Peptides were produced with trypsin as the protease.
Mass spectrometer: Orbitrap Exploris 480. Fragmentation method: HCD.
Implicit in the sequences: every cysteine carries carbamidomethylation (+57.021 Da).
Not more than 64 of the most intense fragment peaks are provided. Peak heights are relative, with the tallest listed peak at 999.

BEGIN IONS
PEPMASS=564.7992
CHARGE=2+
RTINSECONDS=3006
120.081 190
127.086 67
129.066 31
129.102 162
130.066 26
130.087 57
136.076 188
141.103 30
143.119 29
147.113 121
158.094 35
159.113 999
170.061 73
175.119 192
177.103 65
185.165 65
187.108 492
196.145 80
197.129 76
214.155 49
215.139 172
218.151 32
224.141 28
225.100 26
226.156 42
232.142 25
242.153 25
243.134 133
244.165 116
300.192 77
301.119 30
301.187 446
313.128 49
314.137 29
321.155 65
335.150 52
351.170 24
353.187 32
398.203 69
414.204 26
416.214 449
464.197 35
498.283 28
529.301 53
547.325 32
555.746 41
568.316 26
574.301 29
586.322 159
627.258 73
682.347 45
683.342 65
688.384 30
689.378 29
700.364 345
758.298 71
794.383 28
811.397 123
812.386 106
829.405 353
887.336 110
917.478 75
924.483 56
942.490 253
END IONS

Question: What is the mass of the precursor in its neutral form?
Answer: (m/z − 1.00728) × 2 = 1127.584 Da.

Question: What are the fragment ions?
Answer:
m/z 147.113: y1
m/z 244.165: y2
m/z 301.187: y3
m/z 416.214: y4
m/z 529.301: y5
m/z 586.322: y6
m/z 700.364: y7
m/z 829.405: y8
m/z 942.490: y9
m/z 187.108: b2
m/z 300.192: b3
m/z 129.102: y1-H2O
m/z 130.087: y1-NH3
m/z 226.156: y2-H2O
m/z 398.203: y4-H2O
m/z 683.342: y7-NH3
m/z 812.386: y8-NH3
m/z 924.483: y9-H2O
m/z 159.113: a2
m/z 215.139: int IE-CO
m/z 243.134: int IE

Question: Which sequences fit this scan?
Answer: SVIENGIN[Deamidated]GPK [99%]

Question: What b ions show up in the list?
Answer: b2 and b3.

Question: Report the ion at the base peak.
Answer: The peak at m/z 159.113 is the ion a2, which here means the first 2 residues (SV), charge 1+, minus CO.

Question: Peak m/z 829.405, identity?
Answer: m/z 829.405 is assigned as y8, that is, the last 8 residues (ENGINGPK), charge 1+.

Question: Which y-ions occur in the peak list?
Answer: y1, y2, y3, y4, y5, y6, y7, y8 and y9.